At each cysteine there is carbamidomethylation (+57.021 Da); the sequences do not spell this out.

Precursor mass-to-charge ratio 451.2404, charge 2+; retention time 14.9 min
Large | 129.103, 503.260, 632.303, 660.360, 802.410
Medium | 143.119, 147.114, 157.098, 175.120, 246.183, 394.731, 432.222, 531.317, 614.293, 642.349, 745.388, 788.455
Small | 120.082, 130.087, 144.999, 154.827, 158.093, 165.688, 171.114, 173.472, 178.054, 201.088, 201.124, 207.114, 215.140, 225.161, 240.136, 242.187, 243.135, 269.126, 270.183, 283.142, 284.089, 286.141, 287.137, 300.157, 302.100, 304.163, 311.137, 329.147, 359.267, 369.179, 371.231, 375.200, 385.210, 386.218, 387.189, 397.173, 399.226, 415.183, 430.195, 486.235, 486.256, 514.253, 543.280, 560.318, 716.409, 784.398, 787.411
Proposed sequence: VGIEAGAER [secure, 99%]
Mods: none; Intensity explained: 66%; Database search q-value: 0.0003; Residues the ladder does not order: none
Peak annotations: y1 at 175.12, y2 at 304.16, y3 at 375.20, y4 at 432.22, y5 at 503.26, y6 at 632.30, y7 at 745.39, y8 at 802.41, b2 at 157.10, b3 at 270.18, b4 at 399.23, y1-NH3 at 158.09, y2-NH3 at 287.14, y5-NH3 at 486.24, y6-H2O at 614.29, y8-H2O at 784.40, a2 at 129.10, a3 at 242.19, a4 at 371.23, internal GI-CO at 143.12, internal GI at 171.11, internal EA at 201.09, internal IE-CO at 215.14, internal IE at 243.14, internal GIE at 300.16, internal EAGA at 329.15

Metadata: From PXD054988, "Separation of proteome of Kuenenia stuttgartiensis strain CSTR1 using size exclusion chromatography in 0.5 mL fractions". Organism: Candidatus Kuenenia stuttgartensis. The sample: run type: fraction series; strain: CSTR1; material: cell extract; extract: size exclusion fraction F3 (0.5 mL); fraction: F3. The sample was digested using trypsin. The instrument was Orbitrap Fusion, and the fragmentation method was HCD.